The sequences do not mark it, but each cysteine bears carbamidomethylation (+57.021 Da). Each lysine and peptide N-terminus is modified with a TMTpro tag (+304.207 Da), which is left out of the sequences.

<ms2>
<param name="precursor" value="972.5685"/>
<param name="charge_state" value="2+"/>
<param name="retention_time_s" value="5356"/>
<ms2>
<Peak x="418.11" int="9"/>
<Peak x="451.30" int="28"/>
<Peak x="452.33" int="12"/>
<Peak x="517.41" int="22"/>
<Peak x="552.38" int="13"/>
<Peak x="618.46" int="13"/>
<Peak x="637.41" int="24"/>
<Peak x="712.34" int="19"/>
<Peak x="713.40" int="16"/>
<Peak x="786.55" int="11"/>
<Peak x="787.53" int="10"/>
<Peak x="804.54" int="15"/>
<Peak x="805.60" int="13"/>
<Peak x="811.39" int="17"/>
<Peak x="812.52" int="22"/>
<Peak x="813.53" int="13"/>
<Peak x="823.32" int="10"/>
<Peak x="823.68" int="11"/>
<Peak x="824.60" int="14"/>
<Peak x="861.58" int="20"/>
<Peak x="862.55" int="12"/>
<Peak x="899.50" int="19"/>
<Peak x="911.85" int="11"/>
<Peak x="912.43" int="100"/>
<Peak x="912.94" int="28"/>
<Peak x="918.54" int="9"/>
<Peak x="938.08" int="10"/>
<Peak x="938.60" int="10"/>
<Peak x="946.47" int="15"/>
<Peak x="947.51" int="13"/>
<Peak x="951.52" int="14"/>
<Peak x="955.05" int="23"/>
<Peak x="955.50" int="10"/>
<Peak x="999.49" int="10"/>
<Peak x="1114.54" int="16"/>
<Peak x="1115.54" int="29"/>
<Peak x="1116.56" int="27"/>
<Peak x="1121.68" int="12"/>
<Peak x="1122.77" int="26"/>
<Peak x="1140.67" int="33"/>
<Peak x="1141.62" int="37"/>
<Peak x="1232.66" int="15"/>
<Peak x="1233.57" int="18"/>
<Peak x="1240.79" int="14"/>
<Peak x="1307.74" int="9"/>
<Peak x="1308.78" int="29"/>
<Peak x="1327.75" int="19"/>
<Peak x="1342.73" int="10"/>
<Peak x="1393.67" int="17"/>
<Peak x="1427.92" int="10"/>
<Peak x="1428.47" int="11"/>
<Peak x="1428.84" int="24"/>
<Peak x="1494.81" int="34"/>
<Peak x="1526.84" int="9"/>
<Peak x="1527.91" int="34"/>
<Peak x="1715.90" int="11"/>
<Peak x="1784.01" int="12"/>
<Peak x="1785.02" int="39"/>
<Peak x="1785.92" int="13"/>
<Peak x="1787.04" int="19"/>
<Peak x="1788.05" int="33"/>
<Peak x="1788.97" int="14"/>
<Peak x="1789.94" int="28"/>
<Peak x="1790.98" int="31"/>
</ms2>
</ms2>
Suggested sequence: LVTSVGLFGEGEK
Conf.: 0.99
Not ruled out: none in contention
Mods: only the fixed ones | Chemical formula: C76[13C]14H148N16[15N]4O26 | Error: -0.0 ppm | Share of listed intensity explained: 21% | Taxon: Streptomyces formicae | Residues whose order the peaks leave open: S4-V5, L7-F8, G9-E10, G11-E12
Fragment annotation: 451.30 is y1, 452.33 is y1 13C, 517.41 is b2, 618.46 is b3, 637.41 is y3, 786.55 is b5-H2O, 804.54 is b5, 861.58 is b6, 862.55 is b6 13C, 1121.68 is b8, 1140.67 is y8, 1307.74 is b10, 1308.78 is y10-H2O, 1427.92 is y11, 1526.84 is y12

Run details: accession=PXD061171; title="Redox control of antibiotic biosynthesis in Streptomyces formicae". The sample was obtained from Streptomyces formicae. Sample details: material: whole-cell biomass; medium: SFM agar; time: 5 days growth. Proteins were proteolysed with trypsin. Spectra were recorded on Orbitrap Eclipse using CID fragmentation. Fragment m/z values are accurate only to about 0.5.